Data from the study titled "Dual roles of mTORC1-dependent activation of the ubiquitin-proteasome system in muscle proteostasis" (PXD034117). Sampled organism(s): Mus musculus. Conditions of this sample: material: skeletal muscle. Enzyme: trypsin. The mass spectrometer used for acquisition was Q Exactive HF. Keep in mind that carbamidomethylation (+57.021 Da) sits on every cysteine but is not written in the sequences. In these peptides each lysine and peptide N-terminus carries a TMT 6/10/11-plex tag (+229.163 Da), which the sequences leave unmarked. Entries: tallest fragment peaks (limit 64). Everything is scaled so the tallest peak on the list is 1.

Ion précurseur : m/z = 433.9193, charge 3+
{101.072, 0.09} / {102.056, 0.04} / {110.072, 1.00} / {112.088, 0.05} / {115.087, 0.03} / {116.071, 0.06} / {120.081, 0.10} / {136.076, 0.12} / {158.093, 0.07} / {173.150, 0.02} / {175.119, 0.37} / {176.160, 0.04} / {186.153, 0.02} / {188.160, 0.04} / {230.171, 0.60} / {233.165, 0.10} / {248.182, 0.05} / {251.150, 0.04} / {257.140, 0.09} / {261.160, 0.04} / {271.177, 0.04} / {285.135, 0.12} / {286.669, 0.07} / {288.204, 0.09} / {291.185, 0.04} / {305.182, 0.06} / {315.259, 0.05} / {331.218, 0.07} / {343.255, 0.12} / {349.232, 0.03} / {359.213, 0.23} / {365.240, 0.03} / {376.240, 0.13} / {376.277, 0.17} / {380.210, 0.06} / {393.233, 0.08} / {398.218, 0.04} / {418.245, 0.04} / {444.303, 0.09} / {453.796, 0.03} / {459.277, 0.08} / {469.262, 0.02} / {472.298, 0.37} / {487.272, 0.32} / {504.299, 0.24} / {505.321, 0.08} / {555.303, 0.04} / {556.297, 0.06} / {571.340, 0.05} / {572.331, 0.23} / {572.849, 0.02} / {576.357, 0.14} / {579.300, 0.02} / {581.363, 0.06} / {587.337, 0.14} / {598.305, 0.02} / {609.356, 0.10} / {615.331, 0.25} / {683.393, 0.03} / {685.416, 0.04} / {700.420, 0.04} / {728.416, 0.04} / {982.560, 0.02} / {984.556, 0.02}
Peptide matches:
1. EQQLHFIR | almost certain
Mods: only the fixed ones
Elemental formula: C56[13C]4H95N16[15N]O15
Monoisotopic mass: 1298.7298 Da
Error: +4.8 ppm
Intensity explained: 64%
Backbone bonds with an ion: 6 of 7
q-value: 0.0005
Protein: Choline/ethanolamine kinase (Chkb, O55229)
Species: Mus musculus
Precursor neutral mass: 1298.736 Da
Fragment assignments:
ion	m/z
y1	175.119
y2	288.204
y4	572.331
y4(2+)	286.669
y5	685.416
b1	359.213
b2	487.272
b3	615.331
b4	728.416
y1-NH3	158.093
y2-NH3	271.177
y3-NH3	418.245
y4-NH3	555.303
b2-H2O	469.262
b3-NH3	598.305
a1	331.218
a2	459.277
a3	587.337
a4	700.420
internal FI-CO	233.165
internal LH	251.150
internal HF-CO	257.140
internal FI	261.160
internal HF	285.135
internal LHF	398.218
imm(Q)	101.072
imm(E)	102.056
imm(H)	110.072
imm(R-NH3)	112.088
imm(F)	120.081
cleaved tag	230.171